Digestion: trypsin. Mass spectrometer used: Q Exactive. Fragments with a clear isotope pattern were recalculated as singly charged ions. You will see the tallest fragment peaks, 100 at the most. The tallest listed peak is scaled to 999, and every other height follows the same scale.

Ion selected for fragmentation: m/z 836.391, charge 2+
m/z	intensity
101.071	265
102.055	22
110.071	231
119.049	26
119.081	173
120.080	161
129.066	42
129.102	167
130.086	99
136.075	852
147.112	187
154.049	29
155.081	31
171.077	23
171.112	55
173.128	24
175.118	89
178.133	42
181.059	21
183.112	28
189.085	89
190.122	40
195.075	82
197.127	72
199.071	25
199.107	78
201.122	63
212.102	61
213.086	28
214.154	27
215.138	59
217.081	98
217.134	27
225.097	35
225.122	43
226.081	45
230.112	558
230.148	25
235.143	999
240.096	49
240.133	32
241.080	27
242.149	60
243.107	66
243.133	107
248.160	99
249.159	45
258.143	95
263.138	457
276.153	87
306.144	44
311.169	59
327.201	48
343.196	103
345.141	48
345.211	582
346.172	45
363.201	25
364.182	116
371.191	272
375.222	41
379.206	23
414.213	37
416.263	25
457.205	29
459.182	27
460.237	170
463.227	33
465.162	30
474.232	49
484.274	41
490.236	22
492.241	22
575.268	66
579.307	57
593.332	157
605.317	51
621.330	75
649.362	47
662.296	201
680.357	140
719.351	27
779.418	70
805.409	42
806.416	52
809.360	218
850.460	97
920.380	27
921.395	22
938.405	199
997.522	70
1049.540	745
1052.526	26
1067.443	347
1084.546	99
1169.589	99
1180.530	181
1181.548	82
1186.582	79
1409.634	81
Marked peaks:
- y1, 147.112
- y2, 248.160
- y3, 345.211
- y4, 460.237
- y5, 575.268
- y6, 662.296
- y7, 809.360
- y8, 938.405
- y9, 1067.443
- y10, 1180.530
- y12, 1409.634
- b2, 263.138
- b3, 364.182
- b4, 492.241
- b5, 605.317
- y1-H2O, 129.102
- y1-NH3, 130.086
- y2-H2O, 230.148
- y3-H2O, 327.201
- b3-H2O, 346.172
- b4-H2O, 474.232
- a2, 235.143
- PT-CO internal, 171.112
- VT-CO internal, 173.128
- VT-H2O internal, 183.112
- PT internal, 199.107
- VT internal, 201.122
- TQ-H2O internal, 212.102
- DP internal, 213.086
- QL-CO internal, 214.154
- LE-CO internal, 215.138
- LE-H2O internal, 225.122
- TQ internal, 230.112
- QL internal, 242.149
- LE internal, 243.133
- TQL internal, 343.196
- QLE internal, 371.191
- FSDD internal, 465.162
- immonium Q, 101.071
- immonium E, 102.055
- immonium F, 120.080
- immonium Y, 136.075
Likeliest peptide: YVTQLEEFSDDPTK 99%
Modified residues: none
Formula: C74H110N16O28
Matched intensity: 64%
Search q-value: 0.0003